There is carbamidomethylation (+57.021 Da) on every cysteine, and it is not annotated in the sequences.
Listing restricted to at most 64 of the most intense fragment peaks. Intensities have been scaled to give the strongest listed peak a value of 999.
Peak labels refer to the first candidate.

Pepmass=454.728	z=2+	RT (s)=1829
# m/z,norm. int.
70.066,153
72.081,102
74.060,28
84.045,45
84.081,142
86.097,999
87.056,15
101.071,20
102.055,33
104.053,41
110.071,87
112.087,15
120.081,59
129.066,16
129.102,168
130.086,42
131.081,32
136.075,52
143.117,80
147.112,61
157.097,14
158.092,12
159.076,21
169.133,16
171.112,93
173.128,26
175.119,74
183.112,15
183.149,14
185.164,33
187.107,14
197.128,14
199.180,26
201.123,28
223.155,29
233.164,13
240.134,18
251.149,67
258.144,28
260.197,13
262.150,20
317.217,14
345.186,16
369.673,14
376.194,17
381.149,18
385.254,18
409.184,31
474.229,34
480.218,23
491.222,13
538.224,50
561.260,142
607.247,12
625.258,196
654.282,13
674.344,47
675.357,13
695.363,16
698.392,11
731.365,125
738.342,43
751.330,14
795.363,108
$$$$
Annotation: 86.097 immonium L/I | 625.258 y5 | 561.260 y5-CH4SO | 731.365 y7-CH4SO | 795.363 y7 | 171.112 b2 | 143.117 a2 | 175.119 y1 | 538.224 y4 | 674.344 y6-CH4SO | 84.045 immonium E-H2O | 738.342 y6 | 104.053 immonium M | 474.229 y4-CH4SO | 102.055 immonium E | 409.184 y3 | 201.123 internal LS | 258.144 internal GLS | 173.128 internal LS-CO | 262.150 y2 | 240.134 internal GLS-H2O | 345.186 y3-CH4SO | 183.112 internal LS-H2O | 112.087 immonium R-NH3 | 369.673 y6++ | 607.247 y5-H2O | 158.092 y1-NH3
Top hit: LGLSEM[+15.9949]SR 0.99
Calculated mass: 907.4433 Da
Matched intensity: 62%
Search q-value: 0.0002
From protein: Calretinin (Calb2, Q08331)
Residues: 171-178
Species: Mus musculus
Residues the ladder does not order: none

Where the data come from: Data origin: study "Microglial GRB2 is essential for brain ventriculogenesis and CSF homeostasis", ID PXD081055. The sample comes from Mus musculus. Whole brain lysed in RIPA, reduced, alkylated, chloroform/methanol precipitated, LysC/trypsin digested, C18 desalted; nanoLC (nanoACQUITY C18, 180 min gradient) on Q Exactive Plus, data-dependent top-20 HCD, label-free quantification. Experimental condition: material: whole brain; genotype: wild type (Grb2 fl/fl control). Enzymatic digestion was performed using trypsin. For these measurements the instrument was Q Exactive Plus and fragmentation was done by HCD.